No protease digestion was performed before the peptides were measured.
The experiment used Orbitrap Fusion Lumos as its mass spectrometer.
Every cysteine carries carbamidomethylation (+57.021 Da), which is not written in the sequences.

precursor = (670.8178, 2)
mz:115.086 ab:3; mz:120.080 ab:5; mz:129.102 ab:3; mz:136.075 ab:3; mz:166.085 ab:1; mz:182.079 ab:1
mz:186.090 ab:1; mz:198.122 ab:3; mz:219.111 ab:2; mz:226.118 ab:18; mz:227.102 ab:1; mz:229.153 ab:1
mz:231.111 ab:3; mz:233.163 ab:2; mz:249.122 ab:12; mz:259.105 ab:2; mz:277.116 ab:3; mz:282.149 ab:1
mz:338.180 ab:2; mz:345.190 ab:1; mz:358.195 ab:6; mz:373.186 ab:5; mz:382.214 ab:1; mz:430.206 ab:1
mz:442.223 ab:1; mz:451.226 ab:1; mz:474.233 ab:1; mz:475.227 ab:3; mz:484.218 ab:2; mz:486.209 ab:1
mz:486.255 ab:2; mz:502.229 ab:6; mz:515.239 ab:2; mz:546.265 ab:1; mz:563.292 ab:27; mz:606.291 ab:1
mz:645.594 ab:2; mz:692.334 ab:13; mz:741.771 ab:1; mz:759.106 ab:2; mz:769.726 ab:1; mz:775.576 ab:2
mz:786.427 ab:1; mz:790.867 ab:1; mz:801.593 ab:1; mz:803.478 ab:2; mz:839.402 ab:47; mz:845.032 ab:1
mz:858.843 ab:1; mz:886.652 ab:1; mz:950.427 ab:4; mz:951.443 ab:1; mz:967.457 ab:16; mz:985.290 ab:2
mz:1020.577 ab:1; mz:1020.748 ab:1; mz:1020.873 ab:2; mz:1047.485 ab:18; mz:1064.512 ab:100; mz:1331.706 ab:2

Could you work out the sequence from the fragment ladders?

The precursor has m/z 670.8178 and charge 2+, which gives a neutral mass of 1339.621 Da.

Start at 19.018 (water plus a proton) and follow the y series from the C-terminus:
y1 182.079: +163.061 = Y
y2 338.180: +156.101 = R
y4 563.292: +225.112 = a gap (could be P + Q, in either order)
y5 692.334: +129.042 = E
y6 839.402: +147.068 = F
y7 967.457: +128.055 = Q
y8 1064.512: +97.055 = P
Subtracting the last y ion from MH+: 276.12 = a gap (could be E + F, in either order)

b series, N-terminal end first, starting from the mass of a proton (1.007):
b2 277.116: +276.109 = a gap (could be E + F, in either order)
b4 502.229: +225.113 = a gap (could be P + Q, in either order)

Together the steps give <276.109>PQFE<225.112>RY, with each open stretch written as its mass.

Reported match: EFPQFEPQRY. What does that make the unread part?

EF accounts for the 276.109 gap (calc. 276.111).
PQ accounts for the 225.112 gap (calc. 225.111).
The peptide's calculated mass is 1339.620 Da.

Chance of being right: 99%
Annotated peaks: y1 = 182.079 | y2 = 338.180 | y4 = 563.292 | y5 = 692.334 | y6 = 839.402 | y7 = 967.457 | y8 = 1064.512 | y9^2 = 606.291 | b2 = 277.116 | b4 = 502.229 | y4-NH3 = 546.265 | y7-NH3 = 950.427 | y7-H2O^2 = 475.227 | y8-NH3 = 1047.485 | b2-H2O = 259.105 | b4-H2O = 484.218 | a2 = 249.122 | a4 = 474.233 | internal PQ-CO = 198.122 | internal PQ = 226.118 | internal EP = 227.102 | internal FPQ = 373.186 | Imm-F = 120.080 | Imm-Y = 136.075